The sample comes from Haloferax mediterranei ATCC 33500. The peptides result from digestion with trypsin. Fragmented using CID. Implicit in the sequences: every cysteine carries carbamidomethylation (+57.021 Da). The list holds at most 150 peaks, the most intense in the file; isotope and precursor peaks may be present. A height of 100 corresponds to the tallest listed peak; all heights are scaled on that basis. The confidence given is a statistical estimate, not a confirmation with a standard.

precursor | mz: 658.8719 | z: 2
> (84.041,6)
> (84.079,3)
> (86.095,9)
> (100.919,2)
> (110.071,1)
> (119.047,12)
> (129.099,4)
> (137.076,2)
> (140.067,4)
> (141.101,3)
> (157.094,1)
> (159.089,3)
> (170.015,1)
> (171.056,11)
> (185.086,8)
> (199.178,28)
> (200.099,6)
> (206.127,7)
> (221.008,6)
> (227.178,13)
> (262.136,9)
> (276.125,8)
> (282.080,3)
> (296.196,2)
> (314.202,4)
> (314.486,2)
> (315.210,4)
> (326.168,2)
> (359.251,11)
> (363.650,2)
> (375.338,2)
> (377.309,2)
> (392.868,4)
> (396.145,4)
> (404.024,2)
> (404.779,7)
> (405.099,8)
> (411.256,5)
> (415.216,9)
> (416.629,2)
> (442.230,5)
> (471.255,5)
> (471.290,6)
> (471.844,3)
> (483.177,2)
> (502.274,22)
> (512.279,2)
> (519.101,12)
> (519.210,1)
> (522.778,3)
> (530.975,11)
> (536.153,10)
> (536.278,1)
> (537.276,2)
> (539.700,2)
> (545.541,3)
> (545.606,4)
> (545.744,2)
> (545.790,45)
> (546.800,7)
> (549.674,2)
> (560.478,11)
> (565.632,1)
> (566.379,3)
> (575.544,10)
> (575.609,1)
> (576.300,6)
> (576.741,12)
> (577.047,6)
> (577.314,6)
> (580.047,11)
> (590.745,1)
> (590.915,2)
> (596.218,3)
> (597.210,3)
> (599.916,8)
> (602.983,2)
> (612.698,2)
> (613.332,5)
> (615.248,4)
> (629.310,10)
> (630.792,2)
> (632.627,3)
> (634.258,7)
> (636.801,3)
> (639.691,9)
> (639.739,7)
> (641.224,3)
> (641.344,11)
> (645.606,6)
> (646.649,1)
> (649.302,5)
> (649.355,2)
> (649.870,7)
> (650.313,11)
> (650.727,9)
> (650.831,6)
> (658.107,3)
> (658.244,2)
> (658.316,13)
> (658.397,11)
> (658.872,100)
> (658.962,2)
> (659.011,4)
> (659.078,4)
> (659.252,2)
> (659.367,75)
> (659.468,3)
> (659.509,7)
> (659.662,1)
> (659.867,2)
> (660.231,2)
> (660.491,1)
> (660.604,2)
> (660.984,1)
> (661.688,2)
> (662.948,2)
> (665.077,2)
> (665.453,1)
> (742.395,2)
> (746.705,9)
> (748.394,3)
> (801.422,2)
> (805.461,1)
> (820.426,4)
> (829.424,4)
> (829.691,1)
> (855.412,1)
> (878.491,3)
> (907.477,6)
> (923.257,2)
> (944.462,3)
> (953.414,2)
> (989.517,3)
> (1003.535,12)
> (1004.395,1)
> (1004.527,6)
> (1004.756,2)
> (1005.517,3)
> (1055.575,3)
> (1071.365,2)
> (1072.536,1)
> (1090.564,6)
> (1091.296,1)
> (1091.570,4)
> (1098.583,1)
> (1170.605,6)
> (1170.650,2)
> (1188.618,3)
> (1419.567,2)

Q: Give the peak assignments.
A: y2 = 262.136, y4 = 512.279, y6 = 748.394, y9 = 1003.535, y9²⁺ = 502.274, y10 = 1090.564, y10²⁺ = 545.790, b2 = 227.178, b3 = 314.202, b4 = 411.256, b8 = 805.461, b10 = 1055.575, b11 = 1170.605, y7-H2O = 801.422, y10-H2O = 1072.536, y10-NH3²⁺ = 537.276, b3-H2O = 296.196, a2 = 199.178, prec-H2O²⁺ = 649.870, prec²⁺ = 658.872, int. PSAVHH = 629.310, K-NH3 immonium = 84.079, L/I immonium = 86.095, H immonium = 110.071, y10 isotope = 1091.570

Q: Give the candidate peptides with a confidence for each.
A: LISPSAVHHIDK
Probability: 0.98
Runners-up: none